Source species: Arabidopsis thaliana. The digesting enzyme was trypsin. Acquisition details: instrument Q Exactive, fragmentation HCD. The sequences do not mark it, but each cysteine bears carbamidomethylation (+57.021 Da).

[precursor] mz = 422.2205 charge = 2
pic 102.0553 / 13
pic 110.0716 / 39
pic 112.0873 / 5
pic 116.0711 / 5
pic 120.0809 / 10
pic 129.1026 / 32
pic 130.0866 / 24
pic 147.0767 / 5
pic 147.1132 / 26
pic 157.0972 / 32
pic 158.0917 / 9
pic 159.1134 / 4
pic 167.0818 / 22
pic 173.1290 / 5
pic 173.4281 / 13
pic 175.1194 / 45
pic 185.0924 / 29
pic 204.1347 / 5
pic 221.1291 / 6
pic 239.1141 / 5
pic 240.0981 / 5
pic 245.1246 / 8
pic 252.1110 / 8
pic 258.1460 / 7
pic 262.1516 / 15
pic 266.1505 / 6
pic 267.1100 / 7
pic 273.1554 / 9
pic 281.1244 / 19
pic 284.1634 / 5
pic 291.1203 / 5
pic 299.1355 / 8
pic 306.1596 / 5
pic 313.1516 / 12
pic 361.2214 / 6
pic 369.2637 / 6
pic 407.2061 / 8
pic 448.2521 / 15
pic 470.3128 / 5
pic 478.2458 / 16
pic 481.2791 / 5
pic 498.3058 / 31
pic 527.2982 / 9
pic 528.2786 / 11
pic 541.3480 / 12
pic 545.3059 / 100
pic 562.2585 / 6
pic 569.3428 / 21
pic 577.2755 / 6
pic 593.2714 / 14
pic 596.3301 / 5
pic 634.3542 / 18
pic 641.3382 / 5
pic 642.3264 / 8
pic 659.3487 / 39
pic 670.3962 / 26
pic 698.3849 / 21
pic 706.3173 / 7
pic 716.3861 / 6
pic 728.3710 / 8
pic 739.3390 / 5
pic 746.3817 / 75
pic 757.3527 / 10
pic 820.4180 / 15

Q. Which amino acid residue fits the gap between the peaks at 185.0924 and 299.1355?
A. The gap equals 114.0431 and corresponds to asparagine (N), which has a residue mass of 114.0429.

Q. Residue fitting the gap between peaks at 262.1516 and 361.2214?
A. The peaks are 99.0698 apart, matching valine (V) with residue mass 99.0684.

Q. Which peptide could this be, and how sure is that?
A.
* PSNPSVSR (99%)

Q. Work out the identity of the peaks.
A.
y1: 175.1194
y2: 262.1516
y3: 361.2214
y4: 448.2521
y5: 545.3059
y5^2+: 273.1554
y6: 659.3487
y7: 746.3817
b2: 185.0924
b3: 299.1355
y1-17: 158.0917
y2-17: 245.1246
y5-18: 527.2982
y5-17: 528.2786
y6-18: 641.3382
y6-17: 642.3264
y7-18: 728.3710
b2-18: 167.0818
b3-18: 281.1244
a2: 157.0972
int. PSV-18: 266.1505
int. PSV: 284.1634
immonium R-17: 112.0873

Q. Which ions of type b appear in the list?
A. b2 and b3.

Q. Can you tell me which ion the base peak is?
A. The ion y5 gives the peak at m/z 545.3059; it corresponds to the last 5 residues (PSVSR), charge 1+.